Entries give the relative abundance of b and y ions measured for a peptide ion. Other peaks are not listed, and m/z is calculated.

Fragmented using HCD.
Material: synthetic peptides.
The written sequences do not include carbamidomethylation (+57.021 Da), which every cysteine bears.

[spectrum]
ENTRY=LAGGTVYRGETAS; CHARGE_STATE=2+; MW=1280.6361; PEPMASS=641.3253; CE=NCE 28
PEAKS
{106.050, 7} = y1; {177.087, 16} = y2; {185.128, 67} = b2;
{242.150, 12} = b3; {278.135, 8} = y3; {299.171, 6} = b4;
{400.219, 8} = b5; {407.177, 1} = y4; {464.199, 1} = y5;
{492.243, 1} = y9^2; {499.287, 4} = b6; {502.762, 5} = b10^2;
{520.754, 1} = y10^2; {549.265, 5} = y11^2; {553.285, 15} = b11^2;
{584.783, 5} = y12^2; {588.804, 8} = b12^2; {620.300, 11} = y6;
{662.351, 1} = b7; {783.363, 43} = y7; {818.452, 6} = b8;
{875.473, 2} = b9; {882.432, 32} = y8; {983.479, 16} = y9;
{1004.516, 17} = b10; {1040.501, 14} = y10; {1097.522, 100} = y11;
{1105.564, 11} = b11; {1168.559, 26} = y12; {1176.601, 4} = b12

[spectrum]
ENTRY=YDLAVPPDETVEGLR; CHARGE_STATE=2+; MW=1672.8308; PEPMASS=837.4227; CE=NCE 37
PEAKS
{175.119, 27} = y1; {279.098, 100} = b2; {288.203, 3} = y2;
{345.224, 47} = y3; {392.182, 88} = b3; {463.219, 24} = b4;
{474.267, 8} = y4; {508.256, 6} = y9^2; {556.783, 15} = y10^2;
{562.287, 3} = b5; {573.336, 8} = y5; {674.383, 18} = y6;
{803.426, 36} = y7; {918.453, 17} = y8; {1015.505, 22} = y9;
{1112.558, 62} = y10

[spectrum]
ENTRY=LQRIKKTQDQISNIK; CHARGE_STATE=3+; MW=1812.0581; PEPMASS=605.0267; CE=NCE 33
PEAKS
{147.113, 71} = y1; {242.150, 10} = b2; {260.197, 21} = y2;
{374.240, 10} = y3; {384.266, 25} = b6^2; {398.251, 14} = b3;
{434.790, 15} = b7^2; {461.272, 27} = y4; {473.254, 4} = y8^2;
{498.819, 10} = b8^2; {511.335, 9} = b4; {556.333, 42} = b9^2;
{574.356, 17} = y5; {587.825, 9} = y10^2; {620.362, 33} = b10^2;
{639.430, 35} = b5; {651.872, 3} = y11^2; {676.904, 33} = b11^2;
{702.414, 21} = y6; {708.414, 4} = y12^2; {720.420, 26} = b12^2;
{767.525, 23} = b6; {777.442, 100} = b13^2; {817.441, 28} = y7;
{833.984, 32} = b14^2; {850.494, 4} = y14^2; {945.500, 11} = y8;
{1046.548, 12} = y9; {1111.658, 4} = b9

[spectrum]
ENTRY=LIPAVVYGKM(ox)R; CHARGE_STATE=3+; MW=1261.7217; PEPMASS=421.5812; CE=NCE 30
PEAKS
{175.119, 57} = y1; {227.175, 34} = b2; {322.154, 7} = y2;
{335.671, 11} = y5^2; {385.205, 23} = y6^2; {434.739, 30} = y7^2;
{450.249, 7} = y3; {470.258, 43} = y8^2; {507.271, 37} = y4;
{518.784, 100} = y9^2; {670.334, 75} = y5; {769.403, 61} = y6;
{868.471, 20} = y7; {939.508, 13} = y8

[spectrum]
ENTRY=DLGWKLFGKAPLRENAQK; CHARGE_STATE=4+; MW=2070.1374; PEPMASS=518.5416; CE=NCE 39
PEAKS
{138.089, 5} = y2^2; {147.113, 100} = y1; {229.118, 41} = b2;
{275.171, 6} = y2; {286.140, 11} = b3; {319.182, 6} = y8^3;
{478.270, 25} = y8^2; {491.284, 7} = y13^3; {513.788, 20} = y9^2;
{533.982, 12} = y14^3; {606.346, 28} = y11^2; {607.340, 8} = b11^2;
{615.016, 11} = y16^3; {663.882, 7} = b12^2; {679.881, 40} = y12^2;
{713.398, 9} = b6; {736.423, 32} = y13^2; {745.395, 6} = y6;
{800.470, 18} = y14^2; {955.532, 42} = y8; {1026.569, 18} = y9

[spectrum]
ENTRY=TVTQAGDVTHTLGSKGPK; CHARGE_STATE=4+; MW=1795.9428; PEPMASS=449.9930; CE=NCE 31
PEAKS
{147.113, 39} = y1; {201.123, 55} = b2; {244.166, 25} = y2;
{287.171, 2} = y6^2; {301.187, 30} = y3; {302.171, 3} = b3;
{430.230, 8} = b4; {432.902, 5} = y13^3; {456.581, 3} = y14^3;
{462.767, 19} = y9^2; {501.267, 6} = b5; {513.291, 26} = y10^2;
{532.950, 4} = y16^3; {562.825, 27} = y11^2; {573.336, 23} = y6;
{620.338, 23} = y12^2; {648.849, 63} = y13^2; {673.315, 23} = b7;
{684.367, 100} = y14^2; {686.420, 18} = y7; {748.397, 4} = y15^2;
{748.889, 4} = b15^2; {787.467, 29} = y8; {924.526, 14} = y9;
{1025.574, 5} = y10

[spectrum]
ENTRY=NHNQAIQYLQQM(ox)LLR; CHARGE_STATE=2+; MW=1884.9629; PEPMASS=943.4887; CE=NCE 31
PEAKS
{175.119, 19} = y1; {252.109, 100} = b2; {288.203, 9} = y2;
{366.152, 23} = b3; {401.287, 9} = y3; {494.211, 28} = b4;
{548.323, 6} = y4; {565.248, 39} = b5; {676.381, 10} = y5;
{678.332, 33} = b6; {804.440, 17} = y6; {806.390, 13} = b7;
{817.938, 2} = y13^2; {886.467, 20} = y14^2; {917.524, 26} = y7;
{969.454, 11} = b8; {1080.587, 33} = y8; {1082.538, 10} = b9;
{1208.646, 53} = y9; {1210.596, 7} = b10; {1321.730, 29} = y10;
{1338.655, 2} = b11; {1392.767, 25} = y11; {1520.825, 17} = y12;
{1634.868, 25} = y13

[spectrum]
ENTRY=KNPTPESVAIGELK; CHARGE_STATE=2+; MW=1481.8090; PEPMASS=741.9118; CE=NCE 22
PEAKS
{147.113, 8} = y1; {243.145, 32} = b2; {260.197, 16} = y2;
{441.246, 20} = b4; {446.261, 8} = y4; {521.793, 5} = y10^2;
{559.345, 4} = y5; {572.316, 2} = y11^2; {612.317, 9} = b12^2;
{620.843, 16} = y12^2; {630.382, 5} = y6; {667.341, 2} = b6;
{668.859, 10} = b13^2; {677.864, 100} = y13^2; {816.483, 4} = y8;
{924.479, 3} = b9; {1037.563, 4} = b10; {1042.578, 43} = y10;
{1094.584, 2} = b11; {1143.626, 3} = y11; {1223.627, 13} = b12;
{1240.678, 81} = y12; {1354.721, 15} = y13

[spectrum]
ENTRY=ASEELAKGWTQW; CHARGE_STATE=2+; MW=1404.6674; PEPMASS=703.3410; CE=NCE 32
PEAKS
{159.076, 44} = b2; {205.097, 100} = y1; {288.119, 28} = b3;
{333.156, 37} = y2; {417.162, 82} = b4; {434.203, 16} = y3;
{530.246, 48} = b5; {601.283, 45} = b6; {601.296, 45} = b11^2;
{677.304, 5} = y5; {729.378, 10} = b7; {786.399, 48} = b8;
{805.399, 61} = y6; {876.436, 70} = y7; {972.479, 38} = b9;
{989.520, 41} = y8; {1073.526, 23} = b10; {1118.563, 18} = y9;
{1201.585, 13} = b11; {1247.605, 5} = y10

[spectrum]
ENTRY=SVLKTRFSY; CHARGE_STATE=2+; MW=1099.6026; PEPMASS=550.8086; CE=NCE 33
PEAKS
{182.081, 10} = y1; {187.108, 50} = b2; {269.113, 4} = y2;
{300.192, 4} = b3; {343.221, 3} = b6^2; {401.216, 17} = y6^2;
{457.758, 43} = y7^2; {460.272, 5} = b8^2; {507.293, 7} = y8^2;
{572.283, 8} = y4; {673.330, 85} = y5; {685.436, 3} = b6;
{801.425, 85} = y6; {914.509, 100} = y7; {919.536, 2} = b8

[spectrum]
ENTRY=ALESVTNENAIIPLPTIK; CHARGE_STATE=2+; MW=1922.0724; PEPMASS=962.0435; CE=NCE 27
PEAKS
{147.113, 4} = y1; {185.128, 10} = b2; {260.197, 2} = y2;
{314.171, 7} = b3; {401.203, 7} = b4; {458.297, 41} = y4;
{500.271, 3} = b5; {571.381, 2} = y5; {601.319, 4} = b6;
{668.434, 100} = y6; {781.518, 33} = y7; {844.405, 7} = b8;
{894.602, 13} = y8; {958.448, 2} = b9; {965.639, 9} = y9;
{1029.485, 10} = b10; {1079.682, 19} = y10; {1142.569, 8} = b11;
{1208.725, 10} = y11; {1255.653, 4} = b12; {1322.768, 15} = y12;
{1352.706, 3} = b13; {1423.816, 37} = y13; {1522.884, 4} = y14;
{1609.916, 3} = y15